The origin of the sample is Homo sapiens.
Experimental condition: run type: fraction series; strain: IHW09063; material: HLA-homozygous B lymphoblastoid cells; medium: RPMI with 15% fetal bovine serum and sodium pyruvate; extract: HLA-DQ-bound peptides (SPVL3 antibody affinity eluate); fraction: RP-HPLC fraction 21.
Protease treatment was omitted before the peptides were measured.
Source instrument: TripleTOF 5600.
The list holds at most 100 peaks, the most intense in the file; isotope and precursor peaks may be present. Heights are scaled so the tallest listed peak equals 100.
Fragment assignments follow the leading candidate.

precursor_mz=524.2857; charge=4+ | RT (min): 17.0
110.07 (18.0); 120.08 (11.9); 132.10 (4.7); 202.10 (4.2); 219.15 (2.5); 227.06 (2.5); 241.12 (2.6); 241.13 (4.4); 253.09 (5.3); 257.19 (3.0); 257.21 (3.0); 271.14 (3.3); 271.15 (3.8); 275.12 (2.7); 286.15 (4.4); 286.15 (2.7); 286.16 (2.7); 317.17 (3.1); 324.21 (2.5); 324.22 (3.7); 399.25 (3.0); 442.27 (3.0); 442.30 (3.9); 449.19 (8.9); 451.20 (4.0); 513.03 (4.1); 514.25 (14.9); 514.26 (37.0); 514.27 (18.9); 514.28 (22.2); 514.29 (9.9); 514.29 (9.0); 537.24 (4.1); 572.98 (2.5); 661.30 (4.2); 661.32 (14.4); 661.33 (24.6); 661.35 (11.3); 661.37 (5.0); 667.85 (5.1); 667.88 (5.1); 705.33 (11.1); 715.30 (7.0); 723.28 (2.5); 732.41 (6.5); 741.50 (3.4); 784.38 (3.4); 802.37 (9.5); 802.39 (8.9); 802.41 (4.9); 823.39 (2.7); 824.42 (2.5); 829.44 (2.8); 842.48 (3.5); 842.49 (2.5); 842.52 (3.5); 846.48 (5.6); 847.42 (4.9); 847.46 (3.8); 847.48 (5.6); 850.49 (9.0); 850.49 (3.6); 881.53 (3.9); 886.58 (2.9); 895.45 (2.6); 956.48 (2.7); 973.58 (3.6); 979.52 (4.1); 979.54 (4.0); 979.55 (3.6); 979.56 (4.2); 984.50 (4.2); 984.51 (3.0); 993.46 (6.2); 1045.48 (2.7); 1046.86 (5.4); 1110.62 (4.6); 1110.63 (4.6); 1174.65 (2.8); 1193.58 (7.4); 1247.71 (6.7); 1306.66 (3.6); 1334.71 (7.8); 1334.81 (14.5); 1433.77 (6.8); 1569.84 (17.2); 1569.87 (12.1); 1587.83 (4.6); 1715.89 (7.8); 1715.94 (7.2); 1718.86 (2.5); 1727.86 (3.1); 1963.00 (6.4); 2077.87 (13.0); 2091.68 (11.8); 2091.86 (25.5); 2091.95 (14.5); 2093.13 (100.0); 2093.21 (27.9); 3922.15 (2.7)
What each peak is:
| m/z | ion |
|---|---|
| 132.10 | y1 |
| 973.58 | y8 |
| 1110.63 | y9 |
| 1247.71 | y10 |
| 1334.71 | y11 |
| 667.85 | y11^2+ |
| 1433.77 | y12 |
| 286.15 | b2 |
| 399.25 | b3 |
| 514.26 | b4 |
| 661.33 | b5 |
| 847.42 | b7 |
| 984.50 | b8 |
| 1963.00 | b16 |
| 829.44 | b7-H2O |
| 1587.83 | b13-H2O |
| 110.07 | immonium H |
| 120.08 | immonium F |
Likeliest peptide: RELDFVSHHVRTKLDEL
ID confidence: secure
Chemical formula: C92H148N28O28; Error: +5.7 ppm; Bond coverage: 9 of 16; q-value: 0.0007; Source protein: Nucleobindin-1 (NUCB1, Q02818); Protein positions: 87-103; Organism: Homo sapiens